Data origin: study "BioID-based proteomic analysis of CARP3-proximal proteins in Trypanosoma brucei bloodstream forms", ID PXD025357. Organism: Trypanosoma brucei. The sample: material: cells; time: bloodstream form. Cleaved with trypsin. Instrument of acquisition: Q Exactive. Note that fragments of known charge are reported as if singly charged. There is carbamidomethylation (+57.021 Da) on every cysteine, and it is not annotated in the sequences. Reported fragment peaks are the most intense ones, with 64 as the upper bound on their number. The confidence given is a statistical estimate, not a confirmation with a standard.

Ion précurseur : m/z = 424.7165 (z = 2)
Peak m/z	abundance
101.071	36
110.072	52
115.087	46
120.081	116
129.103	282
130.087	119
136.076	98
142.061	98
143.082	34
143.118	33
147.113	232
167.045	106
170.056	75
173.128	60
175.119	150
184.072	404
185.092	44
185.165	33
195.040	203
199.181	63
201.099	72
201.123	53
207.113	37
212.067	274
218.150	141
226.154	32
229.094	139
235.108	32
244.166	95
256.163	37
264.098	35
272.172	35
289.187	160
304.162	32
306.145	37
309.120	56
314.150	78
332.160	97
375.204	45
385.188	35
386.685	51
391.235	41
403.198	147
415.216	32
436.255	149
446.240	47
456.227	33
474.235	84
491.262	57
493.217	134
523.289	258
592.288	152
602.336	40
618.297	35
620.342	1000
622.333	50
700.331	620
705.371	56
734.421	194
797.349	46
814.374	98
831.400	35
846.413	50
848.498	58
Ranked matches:
1) NNPSFAAK 99%
Formula: C37H57N11O12
Calculated monoisotopic mass: 847.4188 Da
Explained intensity: 49%
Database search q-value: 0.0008
Precursor neutral mass: 847.418 Da
Peaks accounted for: immonium F = 120.08, y1-H2O = 129.10, y1-NH3 = 130.09, y1 = 147.11, a2 = 201.10, y2-NH3 = 201.12, b2-NH3 = 212.07, y2 = 218.15, b2 = 229.09, y3 = 289.19, SFA internal = 306.15, b3-NH3 = 309.12, PSF-H2O internal = 314.15, PSF internal = 332.16, PSFA internal = 403.20, y4 = 436.26, PSFAA internal = 474.24, y5 = 523.29, y6-H2O = 602.34, y6 = 620.34